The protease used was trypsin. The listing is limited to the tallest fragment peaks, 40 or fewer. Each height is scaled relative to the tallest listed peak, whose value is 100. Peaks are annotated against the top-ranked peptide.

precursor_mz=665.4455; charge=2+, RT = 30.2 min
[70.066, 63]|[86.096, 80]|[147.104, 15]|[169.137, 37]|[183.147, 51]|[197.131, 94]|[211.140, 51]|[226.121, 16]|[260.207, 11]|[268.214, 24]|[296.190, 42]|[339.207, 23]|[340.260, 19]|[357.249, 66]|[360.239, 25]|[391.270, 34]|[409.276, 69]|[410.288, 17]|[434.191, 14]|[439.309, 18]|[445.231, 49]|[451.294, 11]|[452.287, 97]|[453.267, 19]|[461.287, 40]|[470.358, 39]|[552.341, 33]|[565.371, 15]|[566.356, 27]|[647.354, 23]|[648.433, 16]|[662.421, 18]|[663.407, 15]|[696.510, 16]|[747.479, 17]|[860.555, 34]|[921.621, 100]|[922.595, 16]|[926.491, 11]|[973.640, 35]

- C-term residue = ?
  Residue: lysine (K).

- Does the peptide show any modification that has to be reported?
  No reportable modification.

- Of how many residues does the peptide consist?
  The peptide has 12 residues.

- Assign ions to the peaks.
  70.066: imm(P), 86.096: imm(L/I), 169.137: PV-CO internal, 183.147: a2, 197.131: PV internal, 211.140: b2, 226.121: PQ internal, 260.207: y2, 339.207: PQL internal, 340.260: LII internal, 357.249: y3, 391.270: b4-H2O, 409.276: b4, 452.287: PQLI internal, 565.371: PQLII internal, 662.421: PQLIIP internal, 696.510: y6, 747.479: b7, 860.555: b8, 921.621: y8, 973.640: b9

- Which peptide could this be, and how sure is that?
  - LPVVPQLIIPIK | 99%

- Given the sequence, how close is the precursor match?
  theoretical_mz=665.4470; error=-2.3 ppm.